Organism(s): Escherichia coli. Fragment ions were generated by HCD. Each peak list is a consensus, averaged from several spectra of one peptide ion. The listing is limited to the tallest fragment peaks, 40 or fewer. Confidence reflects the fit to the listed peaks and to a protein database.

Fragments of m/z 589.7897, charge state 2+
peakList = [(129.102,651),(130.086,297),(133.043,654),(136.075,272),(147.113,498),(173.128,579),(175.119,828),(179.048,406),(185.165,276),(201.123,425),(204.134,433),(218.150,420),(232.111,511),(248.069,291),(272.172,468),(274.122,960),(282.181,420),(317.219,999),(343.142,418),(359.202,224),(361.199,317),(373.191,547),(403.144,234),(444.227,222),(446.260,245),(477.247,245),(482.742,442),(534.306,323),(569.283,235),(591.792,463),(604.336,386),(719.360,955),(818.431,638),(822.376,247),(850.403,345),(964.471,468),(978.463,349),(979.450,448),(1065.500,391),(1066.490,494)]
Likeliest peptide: ISC(+57.02)VDSAELGK [very high]
Modified residues: carbamidomethylation on C3
Share of listed intensity explained: 48%
Cleavages seen: 9 of 10
Protein: Phosphoglucosamine mutase (glmM, P31120)
Location: 137-147
Taxon: Escherichia coli
Order taken from the database: S6-A7
Peaks accounted for: {"129.102": "y(1)-H2O+", "130.086": "y(1)-NH3+", "133.043": "Imm-C(cam)", "147.113": "y(1)+", "173.128": "a(2)+", "201.123": "b(2)+", "204.134": "y(2)+", "317.219": "y(3)+", "343.142": "b(3)-H2O+", "403.144": "DSAE internal", "446.260": "y(4)+", "604.336": "y(6)+", "719.360": "y(7)+", "818.431": "y(8)+", "978.463": "y(9)+", "1065.500": "y(10)+", "1066.490": "y(10)+ iso1"}